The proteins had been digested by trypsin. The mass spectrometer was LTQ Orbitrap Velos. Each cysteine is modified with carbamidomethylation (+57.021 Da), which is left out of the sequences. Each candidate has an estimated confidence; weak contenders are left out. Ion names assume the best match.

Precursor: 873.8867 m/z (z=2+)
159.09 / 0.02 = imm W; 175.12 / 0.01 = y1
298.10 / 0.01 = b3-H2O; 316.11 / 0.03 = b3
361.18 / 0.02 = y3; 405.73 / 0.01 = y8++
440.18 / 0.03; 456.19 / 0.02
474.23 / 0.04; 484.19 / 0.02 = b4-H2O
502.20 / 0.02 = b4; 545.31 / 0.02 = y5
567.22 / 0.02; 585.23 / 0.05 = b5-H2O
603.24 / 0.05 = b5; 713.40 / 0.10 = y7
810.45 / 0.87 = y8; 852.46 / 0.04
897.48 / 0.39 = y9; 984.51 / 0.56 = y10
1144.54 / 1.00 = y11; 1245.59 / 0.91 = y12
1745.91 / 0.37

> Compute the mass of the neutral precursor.
Computed: 1745.759 Da. Method: (m/z − 1.00728) × 2.

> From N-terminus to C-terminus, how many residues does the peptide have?
16 residues long.

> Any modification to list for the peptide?
No, none.

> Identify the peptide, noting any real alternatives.
EGEWTCSSPPAAIADR, good

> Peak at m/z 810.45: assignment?
mz=810.45; ion=y8; description=the last 8 residues (PPAAIADR), charge 1+

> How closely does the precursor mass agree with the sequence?
Theory gives m/z 873.8912; the error is then -5.2 ppm.

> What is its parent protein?
Malate synthase (LOC112273017, A0A2K1IW57), residues 87 to 102.